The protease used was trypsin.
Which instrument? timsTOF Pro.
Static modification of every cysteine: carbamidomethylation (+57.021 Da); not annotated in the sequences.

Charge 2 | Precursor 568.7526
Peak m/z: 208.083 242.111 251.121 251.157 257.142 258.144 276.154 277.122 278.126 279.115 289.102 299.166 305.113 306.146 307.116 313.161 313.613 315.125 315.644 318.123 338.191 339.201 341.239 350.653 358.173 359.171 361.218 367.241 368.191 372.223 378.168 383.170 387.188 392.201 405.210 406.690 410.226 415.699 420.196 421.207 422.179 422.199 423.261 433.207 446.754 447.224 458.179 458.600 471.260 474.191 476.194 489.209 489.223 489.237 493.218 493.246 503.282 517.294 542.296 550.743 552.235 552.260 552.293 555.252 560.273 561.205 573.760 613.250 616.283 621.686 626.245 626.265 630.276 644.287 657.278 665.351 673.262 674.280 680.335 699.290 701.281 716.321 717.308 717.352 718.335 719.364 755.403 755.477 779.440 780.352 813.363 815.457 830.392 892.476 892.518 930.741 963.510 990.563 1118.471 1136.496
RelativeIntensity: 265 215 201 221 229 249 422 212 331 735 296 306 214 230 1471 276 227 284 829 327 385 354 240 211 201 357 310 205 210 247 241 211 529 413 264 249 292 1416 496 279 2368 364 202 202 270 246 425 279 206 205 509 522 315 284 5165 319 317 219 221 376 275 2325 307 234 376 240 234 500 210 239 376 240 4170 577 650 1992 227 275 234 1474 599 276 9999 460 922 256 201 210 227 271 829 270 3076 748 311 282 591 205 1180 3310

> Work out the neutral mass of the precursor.
The expression (m/z − 1.00728) × 2 evaluates to 1135.491 Da.

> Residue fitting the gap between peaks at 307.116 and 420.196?
The difference is 113.080, which corresponds to leucine or isoleucine (L/I), residue mass 113.084.

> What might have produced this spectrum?
[Formyl]-MFLSHASCR (85%)

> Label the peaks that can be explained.
y6 at 717.308; y4 at 493.218; y5 at 630.276; p at 1136.496; y7 at 830.392; y3 at 422.179; y6-H2O at 699.290; b2 at 307.116; y7++ at 415.699; y5++ at 315.644; y7-NH3 at 813.363; a2 at 279.115; b5 at 644.287; y4-NH3 at 476.194; y5-NH3 at 613.250; b3 at 420.196; a3 at 392.201; y2-NH3 at 318.123; b4-H2O at 489.223; b2-H2O at 289.102; y8++ at 489.237; y7-H2O++ at 406.690; b5-H2O at 626.265

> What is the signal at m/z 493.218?
m/z 493.218 is assigned as y4, that is, the last 4 residues (ASCR), charge 1+.

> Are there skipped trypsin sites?
Zero missed sites.

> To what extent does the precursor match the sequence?
The theoretical value, m/z 568.7524, yields a relative error of +0.3 ppm.

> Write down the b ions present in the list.
b2, b3 and b5.